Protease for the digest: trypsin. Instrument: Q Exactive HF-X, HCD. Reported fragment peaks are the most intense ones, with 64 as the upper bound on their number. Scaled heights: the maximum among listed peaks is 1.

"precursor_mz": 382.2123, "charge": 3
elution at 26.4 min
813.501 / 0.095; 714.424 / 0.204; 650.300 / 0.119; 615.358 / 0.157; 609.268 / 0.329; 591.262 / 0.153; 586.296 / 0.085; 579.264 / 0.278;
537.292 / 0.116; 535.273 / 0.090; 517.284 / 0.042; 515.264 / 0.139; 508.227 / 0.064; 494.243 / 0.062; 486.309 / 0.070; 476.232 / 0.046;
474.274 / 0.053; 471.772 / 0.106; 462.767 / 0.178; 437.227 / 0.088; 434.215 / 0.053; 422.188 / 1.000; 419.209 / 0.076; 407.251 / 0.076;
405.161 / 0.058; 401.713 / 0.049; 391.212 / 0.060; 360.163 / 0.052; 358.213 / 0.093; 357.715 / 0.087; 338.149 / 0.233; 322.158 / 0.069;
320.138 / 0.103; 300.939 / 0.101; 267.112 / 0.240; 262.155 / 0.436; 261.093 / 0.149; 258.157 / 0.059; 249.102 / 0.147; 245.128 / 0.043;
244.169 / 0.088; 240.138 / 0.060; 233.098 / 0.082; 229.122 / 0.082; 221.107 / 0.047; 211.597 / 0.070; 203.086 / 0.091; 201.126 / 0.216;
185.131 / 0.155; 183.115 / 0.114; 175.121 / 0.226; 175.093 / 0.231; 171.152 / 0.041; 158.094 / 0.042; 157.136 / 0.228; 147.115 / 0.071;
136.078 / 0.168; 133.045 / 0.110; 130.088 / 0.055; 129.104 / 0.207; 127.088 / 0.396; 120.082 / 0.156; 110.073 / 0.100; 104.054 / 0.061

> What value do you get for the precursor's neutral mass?
From (m/z − 1.00728) × 3 we get 1143.615 Da.

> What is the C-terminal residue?
K = lysine.

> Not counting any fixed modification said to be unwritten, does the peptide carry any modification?
No reportable modification.

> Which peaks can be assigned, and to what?
175.093: a2
129.104: y1-H2O
714.424: y6
462.767: y8-H2O^2+
615.358: y5
537.292: y9^2+
471.772: y8^2+
813.501: y7
358.213: y3
203.086: b2
244.169: y2
357.715: y6^2+
407.251: y7^2+
147.115: y1
486.309: y4
104.054: M immonium
130.088: y1-NH3

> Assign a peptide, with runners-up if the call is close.
AMEVVEKNPK
Estimated confidence: almost certain